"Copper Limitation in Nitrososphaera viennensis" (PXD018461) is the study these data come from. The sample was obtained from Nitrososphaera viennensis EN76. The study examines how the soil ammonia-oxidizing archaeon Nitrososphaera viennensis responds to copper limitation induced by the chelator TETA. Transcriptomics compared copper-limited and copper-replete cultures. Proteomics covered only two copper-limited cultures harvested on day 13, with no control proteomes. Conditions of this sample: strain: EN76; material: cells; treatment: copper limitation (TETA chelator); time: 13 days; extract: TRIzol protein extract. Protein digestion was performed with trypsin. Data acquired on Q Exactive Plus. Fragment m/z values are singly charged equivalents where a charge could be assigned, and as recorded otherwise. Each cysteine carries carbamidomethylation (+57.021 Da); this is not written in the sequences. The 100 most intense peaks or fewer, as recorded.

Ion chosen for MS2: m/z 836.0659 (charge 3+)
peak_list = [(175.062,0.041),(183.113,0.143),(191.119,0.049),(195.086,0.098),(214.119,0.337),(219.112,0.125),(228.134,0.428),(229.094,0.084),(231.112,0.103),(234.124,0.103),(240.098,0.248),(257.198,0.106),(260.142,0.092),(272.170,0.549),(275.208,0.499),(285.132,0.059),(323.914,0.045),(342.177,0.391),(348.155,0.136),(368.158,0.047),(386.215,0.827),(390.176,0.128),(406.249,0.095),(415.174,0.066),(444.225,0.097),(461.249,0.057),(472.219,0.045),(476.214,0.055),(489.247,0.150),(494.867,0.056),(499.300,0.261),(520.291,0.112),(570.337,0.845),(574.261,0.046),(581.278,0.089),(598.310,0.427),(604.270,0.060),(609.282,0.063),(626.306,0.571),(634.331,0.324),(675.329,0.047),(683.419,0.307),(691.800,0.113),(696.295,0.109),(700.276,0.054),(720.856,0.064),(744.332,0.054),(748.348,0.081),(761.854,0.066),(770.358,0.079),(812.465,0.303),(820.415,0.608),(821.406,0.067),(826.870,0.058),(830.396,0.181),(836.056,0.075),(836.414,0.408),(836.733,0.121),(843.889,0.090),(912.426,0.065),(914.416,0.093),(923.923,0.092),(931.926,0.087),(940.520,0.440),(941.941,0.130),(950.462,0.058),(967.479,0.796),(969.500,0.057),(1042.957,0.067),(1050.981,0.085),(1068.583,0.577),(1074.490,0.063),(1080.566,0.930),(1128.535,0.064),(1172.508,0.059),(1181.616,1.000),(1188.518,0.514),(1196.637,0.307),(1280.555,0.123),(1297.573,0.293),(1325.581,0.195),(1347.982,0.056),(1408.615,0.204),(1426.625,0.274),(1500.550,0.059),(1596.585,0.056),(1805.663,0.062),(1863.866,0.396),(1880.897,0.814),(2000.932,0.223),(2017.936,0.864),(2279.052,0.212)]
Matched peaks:
y2: 275.208
y3: 406.249
y4: 520.291
y5: 634.331
y6: 820.415
y7: 967.479
y8: 1080.566
y9: 1181.616
y15++: 912.426
y16: 1880.897
y17: 2017.936
y19: 2279.052
b3: 228.134
b4: 342.177
b5: 489.247
b6: 626.306
b11: 1074.490
b12: 1188.518
b13: 1325.581
b14: 1426.625
b15++: 770.358
b16++: 843.889
b19++: 1050.981
y2-H2O: 257.198
y7-NH3: 950.462
y16-NH3: 1863.866
y17-NH3: 2000.932
b5-NH3: 472.219
b6-NH3: 609.282
b9-H2O++: 390.176
b14-H2O: 1408.615
b15-NH3++: 761.854
a5: 461.249
a6: 598.310
parent-NH3+++: 830.396
internal HG: 195.086
internal VN: 214.119
internal NN: 229.094
internal MK: 260.142
internal FH: 285.132
internal WNN: 415.174
Suggested sequence: GAVNFHGGGYNNHTLFWNNMKK [99%]
Modified residues: none
Chemical formula: C113H160N34O30S
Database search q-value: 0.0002